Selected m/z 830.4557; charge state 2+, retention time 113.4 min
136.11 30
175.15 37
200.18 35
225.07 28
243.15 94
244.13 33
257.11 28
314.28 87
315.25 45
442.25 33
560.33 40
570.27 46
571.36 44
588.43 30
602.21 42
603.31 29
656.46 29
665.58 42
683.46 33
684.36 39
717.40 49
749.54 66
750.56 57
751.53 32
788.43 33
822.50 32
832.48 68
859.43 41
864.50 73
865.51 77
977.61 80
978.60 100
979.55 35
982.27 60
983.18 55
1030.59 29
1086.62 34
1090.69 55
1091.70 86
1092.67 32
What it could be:
- (+27.99)-TLAQQLIDFGEIKR | leaning, 75%
- T(+27.99)LAQQLIDFGEIKR | doubtful, 10%
Positional isomers that this scan does not fully resolve.
Measured neutral mass: 1658.897 Da
What each peak is for the leading candidate:
ion	m/z
y1	175.15
b2-H2O	225.07
b2	243.15
b3	314.28
b4	442.25
b5	570.27
b6	683.46
y6	749.54
y7	864.50
y8	977.61
a9	1030.59
y9	1090.69

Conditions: Enzyme: trypsin. Mass spectrometer: Orbitrap Fusion. Fragmentation method: HCD. Fragments were measured at unit resolution, so match them within 0.5 m/z.